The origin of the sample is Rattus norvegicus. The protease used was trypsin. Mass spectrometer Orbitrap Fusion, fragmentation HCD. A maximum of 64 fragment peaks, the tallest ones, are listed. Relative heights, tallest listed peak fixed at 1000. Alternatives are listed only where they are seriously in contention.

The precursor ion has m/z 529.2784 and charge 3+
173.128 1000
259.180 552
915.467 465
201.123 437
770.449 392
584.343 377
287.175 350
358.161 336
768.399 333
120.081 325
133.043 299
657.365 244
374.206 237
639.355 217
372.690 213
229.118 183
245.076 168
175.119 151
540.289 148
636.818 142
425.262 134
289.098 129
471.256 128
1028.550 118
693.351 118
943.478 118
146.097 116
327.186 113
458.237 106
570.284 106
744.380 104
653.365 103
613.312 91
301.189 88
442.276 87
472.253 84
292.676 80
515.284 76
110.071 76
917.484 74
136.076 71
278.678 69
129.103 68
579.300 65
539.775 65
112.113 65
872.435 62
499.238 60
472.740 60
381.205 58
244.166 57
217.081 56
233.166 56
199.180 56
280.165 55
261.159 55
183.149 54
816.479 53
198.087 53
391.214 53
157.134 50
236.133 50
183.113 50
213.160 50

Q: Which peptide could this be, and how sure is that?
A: SLLDELFEVDHIR
P(correct): 99%

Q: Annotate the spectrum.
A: 175.119: y1 | 425.262: y3 | 540.289: y4 | 639.355: y5 | 768.399: y6 | 915.467: y7 | 458.237: y7++ | 1028.550: y8 | 579.300: y9++ | 636.818: y10++ | 693.351: y11++ | 201.123: b2 | 183.113: b2-H2O | 173.128: a2 | 358.161: LDE internal | 110.071: H immonium | 120.081: F immonium

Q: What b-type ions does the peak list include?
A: b2.

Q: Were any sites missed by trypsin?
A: No, none.

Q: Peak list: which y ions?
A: y1, y3, y4, y5, y6, y7, y8, y9, y10 and y11.